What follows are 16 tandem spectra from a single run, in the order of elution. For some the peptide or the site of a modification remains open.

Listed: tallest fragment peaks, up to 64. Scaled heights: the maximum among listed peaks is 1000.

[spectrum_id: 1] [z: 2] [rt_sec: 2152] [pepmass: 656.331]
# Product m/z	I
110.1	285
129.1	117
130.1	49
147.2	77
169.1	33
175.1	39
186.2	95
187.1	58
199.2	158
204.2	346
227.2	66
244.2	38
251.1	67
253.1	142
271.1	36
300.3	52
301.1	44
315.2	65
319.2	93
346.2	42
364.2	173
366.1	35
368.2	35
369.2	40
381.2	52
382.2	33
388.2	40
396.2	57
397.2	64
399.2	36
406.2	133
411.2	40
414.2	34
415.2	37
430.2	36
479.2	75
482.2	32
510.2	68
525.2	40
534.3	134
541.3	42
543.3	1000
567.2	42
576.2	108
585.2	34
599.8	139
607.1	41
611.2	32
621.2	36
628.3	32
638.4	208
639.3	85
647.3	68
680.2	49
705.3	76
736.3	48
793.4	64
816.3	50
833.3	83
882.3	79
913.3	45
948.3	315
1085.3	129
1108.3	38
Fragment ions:
110.1 Imm-H
129.1 y1-H2O
147.2 y1
186.2 y2-H2O
199.2 a2
204.2 y2
227.2 b2
319.2 y3
346.2 b3-H2O
364.2 b3
406.2 y4
479.2 b4
534.3 y10-H2O^2
543.3 y10^2
576.2 y6
599.8 y11^2
647.3 prec-H2O^2
705.3 y7
736.3 b6
793.4 b7
816.3 y8-NH3
833.3 y8
948.3 y9
1085.3 y10
1108.3 b10
Top candidate: LLHDQEGLSN[Deamidated]GK (prob. 99%)
Calculated monoisotopic mass: 1310.6466 Da
Bond coverage: 11 of 11
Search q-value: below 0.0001

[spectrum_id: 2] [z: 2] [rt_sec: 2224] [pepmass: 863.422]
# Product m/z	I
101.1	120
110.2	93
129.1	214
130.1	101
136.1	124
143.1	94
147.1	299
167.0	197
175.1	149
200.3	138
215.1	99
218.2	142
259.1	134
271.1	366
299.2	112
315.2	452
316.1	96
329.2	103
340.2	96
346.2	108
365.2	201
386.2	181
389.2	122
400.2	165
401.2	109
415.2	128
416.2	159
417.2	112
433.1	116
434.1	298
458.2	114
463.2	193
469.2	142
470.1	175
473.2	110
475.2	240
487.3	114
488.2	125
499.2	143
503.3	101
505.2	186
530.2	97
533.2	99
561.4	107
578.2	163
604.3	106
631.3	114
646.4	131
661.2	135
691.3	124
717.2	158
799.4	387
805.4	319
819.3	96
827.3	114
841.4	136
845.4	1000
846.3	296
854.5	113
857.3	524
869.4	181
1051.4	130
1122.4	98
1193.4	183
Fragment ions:
129.1 y1-H2O
136.1 Imm-Y
143.1 b2
147.1 y1
218.2 y2
271.1 b3
315.2 y3
416.2 b4-H2O
434.1 b4
458.2 y4-NH3
475.2 y4
505.2 a5
533.2 b5
604.3 b6
841.4 a8
854.5 prec-H2O^2
857.3 y8
869.4 b8
1051.4 y9
1122.4 y10
1193.4 y11
Top candidate: AAQYVAAH[Carbamidomethyl]PGEVC[Carbamidomethyl]PAK (prob. 90%)
Calculated monoisotopic mass: 1724.8304 Da
Bond coverage: 11 of 15
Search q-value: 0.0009

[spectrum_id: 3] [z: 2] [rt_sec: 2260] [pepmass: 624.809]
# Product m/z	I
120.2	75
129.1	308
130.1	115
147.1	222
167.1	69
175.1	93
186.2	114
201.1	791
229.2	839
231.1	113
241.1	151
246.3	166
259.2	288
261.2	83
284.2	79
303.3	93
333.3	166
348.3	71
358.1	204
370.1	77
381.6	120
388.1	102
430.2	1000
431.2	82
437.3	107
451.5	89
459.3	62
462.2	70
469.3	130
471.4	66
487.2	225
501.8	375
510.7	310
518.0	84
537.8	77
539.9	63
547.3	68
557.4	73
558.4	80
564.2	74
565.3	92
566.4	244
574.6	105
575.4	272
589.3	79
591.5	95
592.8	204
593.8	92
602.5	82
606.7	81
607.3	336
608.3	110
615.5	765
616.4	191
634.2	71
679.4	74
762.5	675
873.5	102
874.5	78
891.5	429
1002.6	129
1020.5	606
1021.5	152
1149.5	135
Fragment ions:
120.2 Imm-F
129.1 y1-H2O
147.1 y1
201.1 a2
229.2 b2
259.2 y2-NH3
333.3 y3
358.1 b3
430.2 y4
431.2 y4 isotope
437.3 y8-H2O^2
459.3 a4
469.3 b4-H2O
487.2 b4
501.8 y9-H2O^2
510.7 y9^2
558.4 y5
566.4 y10-H2O^2
575.4 y10^2
615.5 y6
616.4 y6 isotope
634.2 b5
762.5 y7
873.5 y8-H2O
891.5 y8
1002.6 y9-H2O
1020.5 y9
1021.5 y9 isotope
1149.5 y10
Top candidate: VEQ[Deamidated]EFGKPGEK (prob. 99%)
Calculated monoisotopic mass: 1247.6034 Da
Bond coverage: 9 of 10
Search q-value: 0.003

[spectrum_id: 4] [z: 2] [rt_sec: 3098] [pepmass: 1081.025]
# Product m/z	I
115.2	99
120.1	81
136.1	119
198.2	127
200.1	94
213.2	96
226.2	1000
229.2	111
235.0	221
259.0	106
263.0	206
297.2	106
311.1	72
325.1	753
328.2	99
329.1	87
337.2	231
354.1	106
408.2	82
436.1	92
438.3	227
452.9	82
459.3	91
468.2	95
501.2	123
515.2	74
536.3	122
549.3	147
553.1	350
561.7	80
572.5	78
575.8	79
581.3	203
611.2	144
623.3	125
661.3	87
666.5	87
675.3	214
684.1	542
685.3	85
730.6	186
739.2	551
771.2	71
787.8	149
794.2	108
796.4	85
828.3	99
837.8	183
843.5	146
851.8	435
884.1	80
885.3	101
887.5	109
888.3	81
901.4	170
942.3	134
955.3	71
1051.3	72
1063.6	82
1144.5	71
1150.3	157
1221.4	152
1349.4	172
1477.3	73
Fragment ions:
136.1 Imm-Y
235.0 a2
263.0 b2
575.8 b10^2
611.2 b11^2
675.3 b12^2
684.1 y6
739.2 b13^2
787.8 b14^2
794.2 y7-H2O
828.3 b7
851.8 b15^2
901.4 b16^2
942.3 b8
1051.3 a9
1150.3 b10
1221.4 b11
1349.4 b12
1477.3 b13
Top candidate: VYAGNEH[Carbamidomethyl]NHAAQQPQVLDI (prob. 35%); else VYAGNEHNH[Carbamidomethyl]AAQQPQVLDI (prob. 35%)

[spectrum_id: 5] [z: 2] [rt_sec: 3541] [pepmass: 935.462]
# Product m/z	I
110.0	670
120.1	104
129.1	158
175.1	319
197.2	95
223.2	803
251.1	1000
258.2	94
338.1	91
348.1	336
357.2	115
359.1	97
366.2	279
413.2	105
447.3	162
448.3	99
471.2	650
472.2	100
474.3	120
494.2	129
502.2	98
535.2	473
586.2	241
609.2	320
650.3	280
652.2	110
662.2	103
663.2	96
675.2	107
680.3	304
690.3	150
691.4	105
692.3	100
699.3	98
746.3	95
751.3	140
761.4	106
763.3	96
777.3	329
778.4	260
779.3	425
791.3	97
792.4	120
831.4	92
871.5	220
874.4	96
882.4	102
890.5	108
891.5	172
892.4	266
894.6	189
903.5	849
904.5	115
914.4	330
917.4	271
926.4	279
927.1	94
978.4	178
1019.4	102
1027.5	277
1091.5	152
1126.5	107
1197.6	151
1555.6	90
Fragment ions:
175.1 y1
223.2 a2
251.1 b2
338.1 a3
348.1 b3-H2O
366.2 b3
494.2 b4
535.2 y4
609.2 b5
650.3 y5
652.2 a6
662.2 b6-H2O
680.3 b6
746.3 y6-NH3
751.3 a7
761.4 b7-H2O
763.3 y6
779.3 b7
874.4 b8-H2O or y7-NH3
891.5 y7
892.4 b8
926.4 prec-H2O^2
978.4 y8
1091.5 y9
Top candidate: HLDQDAVLSQLN[Deamidated]NVM[Oxidation]R (prob. 95%)
Calculated monoisotopic mass: 1868.9051 Da
Bond coverage: 12 of 15
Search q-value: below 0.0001

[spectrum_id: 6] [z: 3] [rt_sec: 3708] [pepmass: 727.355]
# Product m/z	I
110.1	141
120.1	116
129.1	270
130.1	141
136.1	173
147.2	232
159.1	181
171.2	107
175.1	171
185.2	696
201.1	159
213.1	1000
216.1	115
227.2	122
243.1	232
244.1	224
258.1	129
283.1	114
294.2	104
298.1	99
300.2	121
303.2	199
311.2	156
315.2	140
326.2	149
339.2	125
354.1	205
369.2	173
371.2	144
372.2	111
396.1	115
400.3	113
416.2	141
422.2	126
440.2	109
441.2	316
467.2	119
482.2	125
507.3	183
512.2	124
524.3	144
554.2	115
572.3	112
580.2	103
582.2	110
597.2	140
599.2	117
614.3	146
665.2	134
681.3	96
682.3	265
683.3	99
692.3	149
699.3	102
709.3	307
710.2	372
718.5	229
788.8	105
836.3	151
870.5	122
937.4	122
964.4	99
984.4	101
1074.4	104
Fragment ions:
110.1 Imm-H
129.1 y1-H2O
136.1 Imm-Y
147.2 y1
185.2 a2
213.1 b2
258.1 y5^2
298.1 a3
303.2 y3
326.2 b3
416.2 y4
441.2 b4
572.3 y6
681.3 y13^2
788.8 y15^2
870.5 y16^2
937.4 y9
Top candidate: [Delta:H(2)C(2)]-ADIDYNTSEAHTTYGVIGVK (prob. 90%)
Calculated monoisotopic mass: 2179.0433 Da
Bond coverage: 11 of 19
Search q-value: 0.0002

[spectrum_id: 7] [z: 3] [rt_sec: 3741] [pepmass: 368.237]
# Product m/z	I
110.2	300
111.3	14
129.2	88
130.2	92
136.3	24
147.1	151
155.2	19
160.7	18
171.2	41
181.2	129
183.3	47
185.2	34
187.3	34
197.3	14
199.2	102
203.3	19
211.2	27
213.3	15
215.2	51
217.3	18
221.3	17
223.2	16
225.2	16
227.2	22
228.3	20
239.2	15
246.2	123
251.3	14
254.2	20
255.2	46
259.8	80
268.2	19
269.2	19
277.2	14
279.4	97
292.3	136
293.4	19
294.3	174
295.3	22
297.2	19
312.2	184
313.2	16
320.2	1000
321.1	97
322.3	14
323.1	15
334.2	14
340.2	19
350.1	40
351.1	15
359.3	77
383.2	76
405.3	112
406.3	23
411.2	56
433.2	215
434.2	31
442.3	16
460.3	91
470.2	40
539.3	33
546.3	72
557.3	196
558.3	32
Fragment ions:
147.1 y1
183.3 b2
246.2 y2
279.4 y5^2
292.3 a3
320.2 b3
359.3 y3
405.3 a4
433.2 b4
434.2 b4 isotope
460.3 y4
546.3 b5
557.3 y5
558.3 y5 isotope
Top candidate: [Delta:H(2)C(2)]-VGHILPTLVK (prob. 90%)
Calculated monoisotopic mass: 1101.6910 Da
Bond coverage: 8 of 9
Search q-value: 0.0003

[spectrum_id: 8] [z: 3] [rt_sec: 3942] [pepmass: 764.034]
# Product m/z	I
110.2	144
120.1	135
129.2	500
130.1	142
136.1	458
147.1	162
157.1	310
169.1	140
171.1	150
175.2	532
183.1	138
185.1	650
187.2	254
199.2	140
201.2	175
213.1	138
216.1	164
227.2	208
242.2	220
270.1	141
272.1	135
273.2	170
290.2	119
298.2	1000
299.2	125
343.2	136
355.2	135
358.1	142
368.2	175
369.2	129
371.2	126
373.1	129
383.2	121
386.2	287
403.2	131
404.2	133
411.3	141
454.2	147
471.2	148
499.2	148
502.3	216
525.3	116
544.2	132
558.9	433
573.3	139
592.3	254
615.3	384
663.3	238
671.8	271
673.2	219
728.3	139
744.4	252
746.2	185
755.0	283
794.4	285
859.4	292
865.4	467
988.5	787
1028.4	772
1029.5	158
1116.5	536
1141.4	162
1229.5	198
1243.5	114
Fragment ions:
129.2 y1-H2O
136.1 Imm-Y
147.1 y1
169.1 b2-H2O
187.2 b2 or b4^2
355.2 b4-H2O
373.1 b4
454.2 b5-H2O
502.3 y4
525.3 b6-H2O
573.3 y5
663.3 b13-H2O^2
859.4 b16^2
1243.5 y11
Top candidate: EGADVAINYLPAEEEDAQQVK selected as M+1 (prob. 80%); else EGADVAIN[Deamidated]YLPAEEEDAQQVK (prob. 5%)

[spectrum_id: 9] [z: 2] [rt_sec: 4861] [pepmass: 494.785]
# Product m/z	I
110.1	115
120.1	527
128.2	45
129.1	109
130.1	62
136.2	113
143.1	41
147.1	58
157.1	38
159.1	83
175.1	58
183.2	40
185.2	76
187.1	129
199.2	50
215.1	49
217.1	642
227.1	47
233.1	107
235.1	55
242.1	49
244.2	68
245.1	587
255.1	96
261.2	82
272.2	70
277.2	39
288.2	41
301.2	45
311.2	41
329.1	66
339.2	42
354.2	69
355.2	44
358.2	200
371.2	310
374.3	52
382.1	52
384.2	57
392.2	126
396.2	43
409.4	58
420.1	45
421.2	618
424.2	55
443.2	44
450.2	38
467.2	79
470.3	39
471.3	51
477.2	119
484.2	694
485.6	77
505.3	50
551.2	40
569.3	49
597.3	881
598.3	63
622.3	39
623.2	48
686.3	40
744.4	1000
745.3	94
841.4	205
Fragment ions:
157.1 y1-H2O
175.1 y1
217.1 a2
227.1 b2-H2O
245.1 b2
255.1 y2-NH3
272.2 y2
354.2 y3-NH3
371.2 y3
374.3 b3-H2O
392.2 b3
421.2 y7^2
467.2 y4-NH3
477.2 a4
484.2 y4
505.3 b4
597.3 y5
598.3 y5 isotope
744.4 y6
745.3 y6 isotope
841.4 y7
Top candidate: FPFLLVD[Dehydrated]R (prob. 90%)
Calculated monoisotopic mass: 987.5542 Da
Bond coverage: 7 of 7
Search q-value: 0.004

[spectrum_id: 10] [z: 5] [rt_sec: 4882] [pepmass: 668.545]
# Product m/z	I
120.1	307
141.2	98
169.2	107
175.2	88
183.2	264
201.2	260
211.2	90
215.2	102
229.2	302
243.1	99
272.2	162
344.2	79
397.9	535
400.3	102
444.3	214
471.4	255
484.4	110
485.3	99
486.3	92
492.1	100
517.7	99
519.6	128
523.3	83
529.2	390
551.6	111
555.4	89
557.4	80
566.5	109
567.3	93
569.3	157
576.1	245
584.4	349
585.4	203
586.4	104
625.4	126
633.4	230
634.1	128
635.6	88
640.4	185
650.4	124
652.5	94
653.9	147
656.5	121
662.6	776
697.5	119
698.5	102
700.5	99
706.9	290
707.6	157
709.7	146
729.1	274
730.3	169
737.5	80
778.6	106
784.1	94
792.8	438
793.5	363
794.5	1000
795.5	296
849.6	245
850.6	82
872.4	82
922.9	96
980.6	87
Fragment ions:
120.1 Imm-F
175.2 y1
211.2 b2-H2O
229.2 b2
272.2 y2
397.9 y7^2
400.3 y3
471.4 y4
555.4 b6
576.1 y11^2
584.4 y5
633.4 y12^2
697.5 y6
700.5 b13^2
778.6 b15^2
794.5 y7
795.5 y7 isotope
Top candidate: IDPATGEQEIAHHVGEQIFDGNGQPIIAKPR selected as M+1 (prob. 98%)
Calculated monoisotopic mass: 3336.6851 Da
Bond coverage: 13 of 30
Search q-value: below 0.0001

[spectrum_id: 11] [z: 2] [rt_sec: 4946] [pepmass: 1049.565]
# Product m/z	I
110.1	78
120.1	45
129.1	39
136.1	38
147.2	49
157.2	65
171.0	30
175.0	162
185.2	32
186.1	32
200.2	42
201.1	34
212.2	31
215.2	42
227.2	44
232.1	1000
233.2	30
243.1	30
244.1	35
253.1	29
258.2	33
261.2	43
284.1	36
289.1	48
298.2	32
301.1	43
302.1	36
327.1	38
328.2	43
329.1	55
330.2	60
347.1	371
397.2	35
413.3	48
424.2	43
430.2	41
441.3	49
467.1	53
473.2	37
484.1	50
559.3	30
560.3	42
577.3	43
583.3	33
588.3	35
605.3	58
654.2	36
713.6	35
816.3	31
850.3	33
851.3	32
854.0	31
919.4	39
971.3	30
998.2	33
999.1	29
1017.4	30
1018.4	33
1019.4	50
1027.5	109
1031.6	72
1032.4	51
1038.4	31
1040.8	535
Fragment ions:
110.1 Imm-H
120.1 Imm-F
129.1 a1
157.2 y1-H2O
175.0 y1
227.2 b2-NH3
232.1 y2
244.1 b2
327.1 b3-H2O
328.2 b3-NH3
329.1 y3-H2O
330.2 y3-NH3
347.1 y3
430.2 a4
441.3 b4-NH3
467.1 y4-NH3
577.3 a5
583.3 y5
588.3 b5-NH3
605.3 b5
816.3 b7
919.4 a8
1040.8 prec-H2O^2
Top candidate: RSTIFPNMIGLTIAVHN[Deamidated]GR (prob. 98%)
Calculated monoisotopic mass: 2097.1153 Da
Bond coverage: 7 of 18
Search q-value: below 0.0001

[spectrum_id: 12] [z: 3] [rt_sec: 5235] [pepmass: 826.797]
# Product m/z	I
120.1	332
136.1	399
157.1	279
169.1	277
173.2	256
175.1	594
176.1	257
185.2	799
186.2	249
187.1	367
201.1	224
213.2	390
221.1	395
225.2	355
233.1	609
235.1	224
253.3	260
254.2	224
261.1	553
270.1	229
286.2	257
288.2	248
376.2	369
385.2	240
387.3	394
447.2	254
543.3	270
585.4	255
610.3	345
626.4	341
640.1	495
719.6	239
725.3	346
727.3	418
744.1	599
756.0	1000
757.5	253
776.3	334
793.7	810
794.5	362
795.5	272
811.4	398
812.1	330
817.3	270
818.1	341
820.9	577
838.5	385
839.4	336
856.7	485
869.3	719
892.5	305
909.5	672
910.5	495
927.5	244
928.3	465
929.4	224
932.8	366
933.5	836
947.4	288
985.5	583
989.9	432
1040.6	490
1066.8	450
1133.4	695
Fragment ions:
157.1 y1-H2O
175.1 y1
185.2 a2
213.2 b2
270.1 b3
288.2 y2
585.4 a6
719.6 y12^2
756.0 y20^3
776.3 y13^2
793.7 y21^3
811.4 y14^2
856.7 b8
869.3 y15^2
927.5 b9
932.8 y16^2
989.9 y17^2
1133.4 y20^2
Top candidate: VLGETIKDALGEHILDRVETIR selected as M+1 (prob. 99%)
Calculated monoisotopic mass: 2476.3649 Da
Bond coverage: 11 of 21
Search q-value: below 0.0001

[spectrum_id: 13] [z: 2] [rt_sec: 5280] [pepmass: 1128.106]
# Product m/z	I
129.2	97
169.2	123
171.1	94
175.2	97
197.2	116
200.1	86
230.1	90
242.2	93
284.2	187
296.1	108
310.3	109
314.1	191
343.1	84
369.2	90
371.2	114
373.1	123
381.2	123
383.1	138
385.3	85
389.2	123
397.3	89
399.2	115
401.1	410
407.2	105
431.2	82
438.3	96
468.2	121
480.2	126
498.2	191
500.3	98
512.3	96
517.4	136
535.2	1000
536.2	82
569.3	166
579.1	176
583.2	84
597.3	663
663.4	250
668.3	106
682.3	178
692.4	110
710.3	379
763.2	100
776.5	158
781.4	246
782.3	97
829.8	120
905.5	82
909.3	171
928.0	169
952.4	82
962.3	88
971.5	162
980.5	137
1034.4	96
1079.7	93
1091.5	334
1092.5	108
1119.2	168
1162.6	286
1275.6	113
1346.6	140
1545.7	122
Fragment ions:
171.1 a2
284.2 y2
296.1 b3-H2O
314.1 b3
373.1 a4
381.2 y3
383.1 b4-H2O
401.1 b4
438.3 y4
480.2 b5-H2O
498.2 b5
517.4 y5-H2O
535.2 y5
536.2 y5 isotope
569.3 a6
597.3 b6
663.4 y6
682.3 a7
692.4 b7-H2O
710.3 b7
776.5 y7
781.4 b8
782.3 b8 isotope
905.5 y8
909.3 b9
928.0 y18^2
971.5 y19^2
980.5 b10
1034.4 y9
1079.7 y21^2
1091.5 y10
1092.5 y10 isotope
1119.2 prec-H2O^2
1162.6 y11
1275.6 y12
1346.6 y13
1545.7 y15
Top candidate: PTDSPVIAQALAGEEIKPGPHK (prob. 50%); else PTDSPVIAQALAGEELKPGPHK (prob. 50%)

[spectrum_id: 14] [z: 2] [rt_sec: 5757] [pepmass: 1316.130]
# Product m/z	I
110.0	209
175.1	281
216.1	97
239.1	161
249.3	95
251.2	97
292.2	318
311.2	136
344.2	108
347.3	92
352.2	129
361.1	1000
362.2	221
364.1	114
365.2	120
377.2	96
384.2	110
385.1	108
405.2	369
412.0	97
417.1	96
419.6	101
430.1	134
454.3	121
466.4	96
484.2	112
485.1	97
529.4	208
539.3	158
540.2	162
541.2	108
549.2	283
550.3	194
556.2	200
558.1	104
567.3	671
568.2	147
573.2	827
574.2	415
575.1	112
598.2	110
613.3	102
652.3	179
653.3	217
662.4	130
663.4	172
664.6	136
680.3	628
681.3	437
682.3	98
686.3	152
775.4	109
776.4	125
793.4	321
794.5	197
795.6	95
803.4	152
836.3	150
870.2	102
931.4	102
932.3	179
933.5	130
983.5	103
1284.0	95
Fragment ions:
110.0 Imm-H
175.1 y1
216.1 b2
344.2 y2-NH3
361.1 y2
362.2 y2 isotope
430.1 b4
539.3 a5
549.2 b5-H2O
556.2 y4-NH3
567.3 b5
568.2 b5 isotope
573.2 y4
574.2 y4 isotope
652.3 a6
662.4 b6-H2O
680.3 b6
775.4 b7-H2O
776.4 b7-NH3
793.4 b7
794.5 b7 isotope
Top candidate: NTITHIIPDGLNFM[Oxidation]ATWDPDWR selected as M+2 (prob. 90%)
Calculated monoisotopic mass: 2628.2431 Da
Bond coverage: 8 of 21
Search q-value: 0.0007

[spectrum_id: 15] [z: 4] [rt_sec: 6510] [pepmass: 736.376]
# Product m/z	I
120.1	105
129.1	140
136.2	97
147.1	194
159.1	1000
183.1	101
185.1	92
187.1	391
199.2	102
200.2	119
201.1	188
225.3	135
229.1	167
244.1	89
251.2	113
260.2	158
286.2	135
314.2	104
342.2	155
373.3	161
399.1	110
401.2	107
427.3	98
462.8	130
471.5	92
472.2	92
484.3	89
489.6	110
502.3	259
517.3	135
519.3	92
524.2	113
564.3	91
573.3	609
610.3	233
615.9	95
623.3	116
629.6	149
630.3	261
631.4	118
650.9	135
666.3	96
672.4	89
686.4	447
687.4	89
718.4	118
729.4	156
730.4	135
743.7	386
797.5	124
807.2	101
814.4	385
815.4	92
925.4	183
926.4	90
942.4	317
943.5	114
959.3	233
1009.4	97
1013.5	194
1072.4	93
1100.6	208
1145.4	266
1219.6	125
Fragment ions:
147.1 y1
159.1 a2
187.1 b2 or y3^2
260.2 y2
373.3 y3
399.1 b4-H2O
484.3 y4-H2O
502.3 y4
573.3 y5
672.4 y13^2
686.4 y6
687.4 y6 isotope
729.4 y14^2
743.7 b13^2
797.5 y7-NH3
814.4 y7
815.4 y7 isotope
942.4 y8
943.5 y8 isotope
1013.5 y9
1100.6 y10
1145.4 b10
Top candidate: SVN[Deamidated]DVKEDEQILDIGDASAQQLAEILK (prob. 70%); else SVNDVKEDEQ[Deamidated]ILDIGDASAQQLAEILK (prob. 25%)

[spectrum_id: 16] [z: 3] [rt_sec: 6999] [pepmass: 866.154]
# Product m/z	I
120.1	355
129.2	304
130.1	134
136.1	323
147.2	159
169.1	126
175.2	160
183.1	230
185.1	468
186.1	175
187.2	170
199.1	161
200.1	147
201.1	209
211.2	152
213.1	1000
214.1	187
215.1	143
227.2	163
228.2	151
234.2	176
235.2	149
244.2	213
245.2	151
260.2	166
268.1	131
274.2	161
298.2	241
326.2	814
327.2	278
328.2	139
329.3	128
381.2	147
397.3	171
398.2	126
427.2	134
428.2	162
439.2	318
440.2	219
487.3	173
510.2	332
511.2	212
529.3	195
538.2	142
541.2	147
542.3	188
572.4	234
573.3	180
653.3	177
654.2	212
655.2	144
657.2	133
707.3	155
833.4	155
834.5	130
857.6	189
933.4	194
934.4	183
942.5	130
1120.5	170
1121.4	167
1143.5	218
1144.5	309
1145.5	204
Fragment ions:
129.2 y1-H2O
136.1 Imm-Y
147.2 y1
185.1 a2
213.1 b2
244.2 y4^2
260.2 y2
298.2 a3
326.2 b3
439.2 b4
487.3 y4
510.2 b5
572.4 y10^2
933.4 y8
1143.5 y10
Top candidate: [Delta:H(2)C(2)]-DALLAYKPGILSGQPLTDMVNLLK (prob. 40%)

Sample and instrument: In terms of species, the sample is from Salmonella phage SPN3US. Enzyme: trypsin. For these measurements the instrument was Orbitrap Fusion Lumos. Fragment m/z values are accurate only to about 0.5.